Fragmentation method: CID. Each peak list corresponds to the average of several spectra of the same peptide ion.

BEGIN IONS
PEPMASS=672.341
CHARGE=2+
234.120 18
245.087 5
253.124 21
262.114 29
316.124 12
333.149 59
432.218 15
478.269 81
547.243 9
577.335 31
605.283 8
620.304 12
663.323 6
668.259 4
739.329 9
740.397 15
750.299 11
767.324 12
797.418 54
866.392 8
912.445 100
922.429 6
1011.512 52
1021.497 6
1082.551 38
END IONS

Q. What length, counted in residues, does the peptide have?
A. Number of residues: 12.

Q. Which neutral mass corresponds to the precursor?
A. 1342.667 Da. Working: subtract the proton mass 1.00728 from the m/z, then multiply by 2.

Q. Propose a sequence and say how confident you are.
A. NFAVDGYVPKPH
Match probability: 99%

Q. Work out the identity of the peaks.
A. y8 912.445, y4 478.269, b3 333.149, y7 797.418, y9 1011.512, y10 1082.551, y5 577.335, b2 262.114, y2 253.124, a2 234.120, b4 432.218, y6 740.397, b7 767.324, b3-NH3 316.124, b7-NH3 750.299, b5 547.243, a7 739.329, b8 866.392, precursor-H2O++ 663.323, b2-NH3 245.087

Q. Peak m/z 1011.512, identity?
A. At m/z 1011.512: y9, corresponding to the last 9 residues (VDGYVPKPH), charge 1+.

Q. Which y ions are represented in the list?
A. y2, y4, y5, y6, y7, y8, y9 and y10.

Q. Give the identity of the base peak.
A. The m/z 912.445 peak is y8, meaning the last 8 residues (DGYVPKPH), charge 1+.

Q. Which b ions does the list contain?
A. b2, b3, b4, b5, b7 and b8.